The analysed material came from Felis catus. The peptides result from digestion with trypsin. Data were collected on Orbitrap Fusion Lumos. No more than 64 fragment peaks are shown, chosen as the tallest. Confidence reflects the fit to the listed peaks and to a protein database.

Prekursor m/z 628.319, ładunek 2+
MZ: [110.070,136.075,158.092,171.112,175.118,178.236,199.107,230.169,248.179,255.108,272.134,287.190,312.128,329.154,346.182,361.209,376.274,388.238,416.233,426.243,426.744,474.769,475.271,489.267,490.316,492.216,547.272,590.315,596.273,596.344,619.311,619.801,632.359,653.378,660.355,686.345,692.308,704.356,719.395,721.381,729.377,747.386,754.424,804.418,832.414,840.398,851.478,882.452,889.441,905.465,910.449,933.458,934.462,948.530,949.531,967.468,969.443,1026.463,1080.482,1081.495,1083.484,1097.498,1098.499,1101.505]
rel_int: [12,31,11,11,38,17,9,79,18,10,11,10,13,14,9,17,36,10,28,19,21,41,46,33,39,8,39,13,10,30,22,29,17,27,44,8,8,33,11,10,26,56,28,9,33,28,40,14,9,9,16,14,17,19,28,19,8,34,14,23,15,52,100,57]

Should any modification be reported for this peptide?
Yes. Modification(s): a TMT 6/10/11-plex tag on the N-terminus.

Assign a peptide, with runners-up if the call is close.
[TMT6plex]-GEMLSYGNR
Assignment confidence: 0.99

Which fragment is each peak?
136.075 immonium Y, 158.092 y1-NH3, 175.118 y1, 230.169 tag ion, 272.134 y2-NH3, 287.190 b1, 329.154 y3-NH3, 346.182 y3, 388.238 a2, 416.233 b2, 492.216 y4-NH3, 547.272 b3, 596.273 y5, 619.311 parent-H2O²⁺, 619.801 parent-NH3²⁺, 632.359 a4, 660.355 b4, 719.395 a5, 729.377 b5-H2O, 747.386 b5, 840.398 y7, 882.452 a6, 910.449 b6, 967.468 b7, 969.443 y8

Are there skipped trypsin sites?
Count: 0.